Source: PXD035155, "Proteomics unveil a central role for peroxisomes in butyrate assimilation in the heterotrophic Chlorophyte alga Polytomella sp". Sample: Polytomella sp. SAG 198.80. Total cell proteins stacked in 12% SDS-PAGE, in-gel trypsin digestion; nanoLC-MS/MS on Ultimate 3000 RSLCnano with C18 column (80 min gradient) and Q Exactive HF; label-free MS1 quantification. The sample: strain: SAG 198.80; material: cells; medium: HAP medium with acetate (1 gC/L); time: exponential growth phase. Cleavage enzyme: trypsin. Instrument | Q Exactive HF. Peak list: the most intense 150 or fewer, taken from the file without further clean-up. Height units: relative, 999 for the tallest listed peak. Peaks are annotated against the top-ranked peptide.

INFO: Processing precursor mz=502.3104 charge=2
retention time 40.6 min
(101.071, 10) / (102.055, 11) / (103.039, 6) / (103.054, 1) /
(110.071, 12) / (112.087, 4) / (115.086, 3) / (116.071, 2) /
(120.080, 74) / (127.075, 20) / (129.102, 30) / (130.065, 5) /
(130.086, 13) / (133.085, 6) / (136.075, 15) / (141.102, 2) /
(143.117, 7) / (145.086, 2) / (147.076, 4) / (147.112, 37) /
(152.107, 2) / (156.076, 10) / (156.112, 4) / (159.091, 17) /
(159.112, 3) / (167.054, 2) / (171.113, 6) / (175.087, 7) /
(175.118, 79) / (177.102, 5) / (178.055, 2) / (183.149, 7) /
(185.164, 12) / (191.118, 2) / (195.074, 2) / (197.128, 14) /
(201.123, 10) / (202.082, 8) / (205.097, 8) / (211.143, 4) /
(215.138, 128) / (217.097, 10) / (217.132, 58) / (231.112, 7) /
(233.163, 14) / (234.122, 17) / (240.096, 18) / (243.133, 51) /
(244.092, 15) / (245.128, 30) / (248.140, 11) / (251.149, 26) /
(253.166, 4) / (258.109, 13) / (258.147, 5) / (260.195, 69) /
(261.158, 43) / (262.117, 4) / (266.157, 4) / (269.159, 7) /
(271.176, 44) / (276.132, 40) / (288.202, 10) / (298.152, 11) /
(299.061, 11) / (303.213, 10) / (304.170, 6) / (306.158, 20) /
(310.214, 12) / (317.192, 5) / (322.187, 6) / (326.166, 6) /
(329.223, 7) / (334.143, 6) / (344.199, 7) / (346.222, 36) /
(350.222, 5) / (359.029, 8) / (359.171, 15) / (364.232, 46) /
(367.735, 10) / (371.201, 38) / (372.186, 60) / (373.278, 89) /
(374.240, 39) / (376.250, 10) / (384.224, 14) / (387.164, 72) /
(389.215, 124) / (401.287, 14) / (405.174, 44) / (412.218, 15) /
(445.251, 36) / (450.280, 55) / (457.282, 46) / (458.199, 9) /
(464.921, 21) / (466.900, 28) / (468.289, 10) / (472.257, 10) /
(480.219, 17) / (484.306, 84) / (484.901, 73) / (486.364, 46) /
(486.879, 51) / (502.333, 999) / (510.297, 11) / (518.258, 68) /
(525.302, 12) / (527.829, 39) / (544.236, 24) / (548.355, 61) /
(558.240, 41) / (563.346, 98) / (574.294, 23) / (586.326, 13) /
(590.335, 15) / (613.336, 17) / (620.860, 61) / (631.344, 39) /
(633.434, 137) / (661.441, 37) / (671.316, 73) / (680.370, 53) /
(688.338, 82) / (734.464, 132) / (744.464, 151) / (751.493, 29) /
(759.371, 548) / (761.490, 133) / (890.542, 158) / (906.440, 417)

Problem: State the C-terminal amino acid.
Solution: Lysine, i.e. K.

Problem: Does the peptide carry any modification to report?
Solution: No modification to report.

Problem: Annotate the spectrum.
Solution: 147.11 (y1 +K), 260.20 (y2 +L), 373.28 (y3 +L), 486.36 (y4 +L), 633.43 (y5 +F), 761.49 (y6 +Q), 890.54 (y7 +E), 243.13 (b2 +LE), 518.26 (b4 +QF), 631.34 (b5 +L), 129.10 (y1-H2O), 130.09 (y1-NH3), 744.46 (y6-NH3), 613.34 (b5-H2O), 215.14 (a2), 374.24 (internal FLL), 387.16 (internal EQF-H2O), 389.22 (internal QFL), 405.17 (internal EQF), 101.07 (imm. Q), 102.06 (imm. E), 120.08 (imm. F)

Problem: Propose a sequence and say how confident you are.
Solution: LEQFLLLK
Assignment confidence: 0.99
Other candidates: nothing close
Probably mixed in: HLLPEQQLFILR, charge 3, m/z 502.96; its peaks: 175.12 (y1), 251.15 (b2), 288.20 (y2), 364.23 (b3), 401.29 (y3), 548.36 (y4), 661.44 (y5)